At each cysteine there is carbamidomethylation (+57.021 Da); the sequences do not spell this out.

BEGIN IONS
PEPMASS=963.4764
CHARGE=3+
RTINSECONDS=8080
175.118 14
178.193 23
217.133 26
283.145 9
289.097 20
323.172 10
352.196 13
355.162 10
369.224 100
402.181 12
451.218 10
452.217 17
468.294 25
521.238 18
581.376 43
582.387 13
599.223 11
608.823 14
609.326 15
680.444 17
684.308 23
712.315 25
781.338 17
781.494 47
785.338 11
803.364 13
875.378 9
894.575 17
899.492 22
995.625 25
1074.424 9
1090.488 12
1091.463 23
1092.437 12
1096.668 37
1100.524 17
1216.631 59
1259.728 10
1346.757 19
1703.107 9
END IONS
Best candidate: YFCQLYTDPPQESYTTITVLVPPR [firm]
PTMs: only the fixed ones; Molecular formula: C133H198N30O40S; Share of listed intensity explained: 63%; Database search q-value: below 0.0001; Source protein: Cell adhesion molecule 1 (CADM1, Q9BY67)
Ions assigned: 175.118 y1, 283.145 a2, 289.097 int(CQ), 323.172 int(PPQ), 352.196 y3-NH3, 355.162 int(PQE), 369.224 y3, 402.181 int(CQL), 468.294 y4, 581.376 y5, 599.223 b4, 680.444 y6, 712.315 b5, 781.494 y7, 875.378 b6, 894.575 y8, 899.492 y16++, 995.625 y9, 1074.424 b8-NH3, 1091.463 b8, 1096.668 y10, 1259.728 y11, 1346.757 y12

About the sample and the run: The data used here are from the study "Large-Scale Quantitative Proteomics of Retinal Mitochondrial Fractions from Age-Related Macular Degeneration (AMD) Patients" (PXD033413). Biological source: Homo sapiens. Experimental condition: material: retinal pigment epithelium, organelle-enriched fraction; clinical group: early AMD (Minnesota Grading System stage 2). The protease used was trypsin. Which instrument? Orbitrap Fusion Lumos.